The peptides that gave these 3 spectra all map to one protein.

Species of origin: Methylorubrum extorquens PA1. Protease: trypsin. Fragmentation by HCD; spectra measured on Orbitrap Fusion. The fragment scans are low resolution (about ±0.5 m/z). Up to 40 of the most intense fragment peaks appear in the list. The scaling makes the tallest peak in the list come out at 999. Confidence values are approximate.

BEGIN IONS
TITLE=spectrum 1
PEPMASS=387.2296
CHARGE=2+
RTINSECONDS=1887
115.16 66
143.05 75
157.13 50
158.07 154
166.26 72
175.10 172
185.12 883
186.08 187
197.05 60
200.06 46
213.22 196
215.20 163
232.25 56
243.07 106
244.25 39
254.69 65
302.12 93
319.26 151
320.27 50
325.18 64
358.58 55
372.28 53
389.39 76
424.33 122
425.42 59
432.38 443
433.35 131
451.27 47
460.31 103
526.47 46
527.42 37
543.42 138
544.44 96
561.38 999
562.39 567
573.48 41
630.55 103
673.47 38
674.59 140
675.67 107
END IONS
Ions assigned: 175.10: y1, 232.25: y2, 319.26: y3, 432.38: y4, 561.38: y5, 674.59: y6, 213.22: b2, 157.13: y1-H2O, 158.07: y1-NH3, 215.20: y2-NH3, 302.12: y3-NH3, 543.42: y5-H2O, 185.12: a2, 433.35: y4 iso1
Suggested sequence: VLELSGR
Reliability: near certain, 99%

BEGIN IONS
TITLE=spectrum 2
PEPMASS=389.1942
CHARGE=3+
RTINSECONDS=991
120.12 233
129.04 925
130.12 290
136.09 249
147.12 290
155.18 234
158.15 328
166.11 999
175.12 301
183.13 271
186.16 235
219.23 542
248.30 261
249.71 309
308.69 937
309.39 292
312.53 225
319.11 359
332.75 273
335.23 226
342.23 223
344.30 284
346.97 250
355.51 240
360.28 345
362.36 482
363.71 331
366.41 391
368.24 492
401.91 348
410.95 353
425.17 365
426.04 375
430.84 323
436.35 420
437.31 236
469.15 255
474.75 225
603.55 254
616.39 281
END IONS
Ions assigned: 147.12: y1, 362.36: y4, 360.28: y7^2, 410.95: y8^2, 129.04: y1-H2O, 186.16: y2-H2O, 219.23: a2, 136.09: immonium Y
Suggested sequence: VM(+15.99)VTGYHGTGK
Reliability: near certain, 99%

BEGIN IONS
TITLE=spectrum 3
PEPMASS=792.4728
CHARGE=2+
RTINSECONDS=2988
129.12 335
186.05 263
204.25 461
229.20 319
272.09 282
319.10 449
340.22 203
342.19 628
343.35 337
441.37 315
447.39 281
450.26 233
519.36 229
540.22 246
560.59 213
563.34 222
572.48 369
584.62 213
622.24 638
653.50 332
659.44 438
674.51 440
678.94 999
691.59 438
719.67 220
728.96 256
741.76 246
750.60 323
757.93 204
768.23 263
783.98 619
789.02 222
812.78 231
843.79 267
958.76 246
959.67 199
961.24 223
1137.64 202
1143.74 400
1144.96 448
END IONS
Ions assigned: 204.25: y2, 319.10: y3, 447.39: y4, 560.59: y5, 659.44: y6, 843.79: y8, 958.76: y9, 1143.74: y11, 572.48: y11^2, 622.24: y12^2, 229.20: b2, 342.19: b3, 441.37: b4, 812.78: b8, 1137.64: b11, 719.67: b14^2, 129.12: y1-H2O
Suggested sequence: IDLVGKDAIVLKDGK
Reliability: near certain, 99%

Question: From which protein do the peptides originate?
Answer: Cobaltochelatase subunit CobS (cobS, A0A1S1NV46).

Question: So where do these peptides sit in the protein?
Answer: VMVTGYHGTGK (66-76), IDLVGKDAIVLKDGK (103-117), VLELSGR (156-162).

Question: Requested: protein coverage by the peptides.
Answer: They cover 33 of 327 residues (10%).